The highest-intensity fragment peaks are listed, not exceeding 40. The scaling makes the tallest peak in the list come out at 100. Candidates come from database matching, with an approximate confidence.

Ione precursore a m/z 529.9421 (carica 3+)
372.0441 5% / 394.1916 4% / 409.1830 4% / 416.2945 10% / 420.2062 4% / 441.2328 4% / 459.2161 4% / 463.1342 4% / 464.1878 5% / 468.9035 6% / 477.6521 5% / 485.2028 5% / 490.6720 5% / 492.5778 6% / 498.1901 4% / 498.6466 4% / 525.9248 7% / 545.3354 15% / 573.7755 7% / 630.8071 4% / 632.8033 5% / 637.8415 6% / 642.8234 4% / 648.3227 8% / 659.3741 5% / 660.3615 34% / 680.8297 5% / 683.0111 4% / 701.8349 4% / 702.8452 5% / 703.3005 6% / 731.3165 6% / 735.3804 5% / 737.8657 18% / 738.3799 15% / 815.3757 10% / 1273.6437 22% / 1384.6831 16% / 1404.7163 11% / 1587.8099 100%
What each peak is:
ion	m/z
y3	416.2945
y4	545.3354
y5	660.3615
y9 2+	573.7755
y12 2+	737.8657
b7	815.3757
p	1587.8099
Candidates:
1. IAEKDEEIDQ[Deamidated]LKR: 50%
2. IAEKDEELDQ[Deamidated]LKR: 50%
Leucine and isoleucine cannot be told apart here.
Observed mass: 1586.804 Da

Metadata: Proteins were subjected to digestion with trypsin.